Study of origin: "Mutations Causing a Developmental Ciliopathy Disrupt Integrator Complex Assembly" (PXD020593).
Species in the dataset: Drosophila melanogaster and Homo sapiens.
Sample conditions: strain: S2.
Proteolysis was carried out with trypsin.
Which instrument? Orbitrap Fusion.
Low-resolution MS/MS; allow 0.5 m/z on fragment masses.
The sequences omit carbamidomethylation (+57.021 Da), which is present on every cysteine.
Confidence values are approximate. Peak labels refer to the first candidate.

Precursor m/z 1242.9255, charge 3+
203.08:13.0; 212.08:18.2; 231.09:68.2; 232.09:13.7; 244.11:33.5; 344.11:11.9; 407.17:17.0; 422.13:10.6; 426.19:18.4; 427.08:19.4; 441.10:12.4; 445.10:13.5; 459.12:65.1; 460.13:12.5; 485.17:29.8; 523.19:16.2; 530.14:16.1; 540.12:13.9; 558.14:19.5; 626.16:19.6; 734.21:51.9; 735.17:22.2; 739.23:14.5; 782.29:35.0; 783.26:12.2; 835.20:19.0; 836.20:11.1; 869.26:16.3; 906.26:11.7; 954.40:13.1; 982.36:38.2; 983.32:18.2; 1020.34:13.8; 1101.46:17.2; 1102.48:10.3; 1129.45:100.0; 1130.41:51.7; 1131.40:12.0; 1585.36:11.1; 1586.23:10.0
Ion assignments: 734.21 = y6; 835.20 = y7 +T; 906.26 = y8 +A; 1020.34 = y9 +N; 954.40 = y25^3+; 1585.36 = y28^2+ +PNP; 231.09 = b2 +TE; 344.11 = b3 +I; 459.12 = b4 +D; 558.14 = b5 +V; 441.10 = b4-H2O; 540.12 = b5-H2O; 203.08 = a2; 530.14 = a5; 460.13 = b4 M+1; 735.17 = y6 M+1; 836.20 = y7 M+1
Sequence: TEIDVPNPLTPEFGKLEFFVDCSANATPEFEGR (prob. 90%)
Precursor error: -0.3 ppm
Matched intensity: 41%
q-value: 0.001
Organism: Drosophila melanogaster
Order not shown by the fragments: T1-E2, P6-P8, L9-A24, P28-R33